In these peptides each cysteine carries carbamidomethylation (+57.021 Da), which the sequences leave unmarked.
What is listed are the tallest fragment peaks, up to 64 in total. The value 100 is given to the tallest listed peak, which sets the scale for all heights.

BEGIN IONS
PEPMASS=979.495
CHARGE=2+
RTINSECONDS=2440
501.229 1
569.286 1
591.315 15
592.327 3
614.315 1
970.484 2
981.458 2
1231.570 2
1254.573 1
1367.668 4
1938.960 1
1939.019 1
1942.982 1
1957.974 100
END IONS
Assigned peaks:
1957.974  prec+
591.315  y5+
1367.668  b13+
1231.570  y11+
970.484  prec-H2O++
614.315  b6+
501.229  b5+
1254.573  b12+
Likeliest peptide: SGDIQLISHDGMLPPYSK (prob. 0.90)
Chemical formula: C86H136N22O28S | Calculated monoisotopic mass: 1956.9615 Da | Share of listed intensity explained: 93%

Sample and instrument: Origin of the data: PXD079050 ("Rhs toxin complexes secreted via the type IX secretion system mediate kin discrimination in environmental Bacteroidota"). Sample from Chryseobacterium nematophagum. Recorded for this sample: material: culture supernatant (secreted proteins); time: overnight culture; extract: TCA precipitation. Digestion protease: trypsin. Data acquired on timsTOF HT.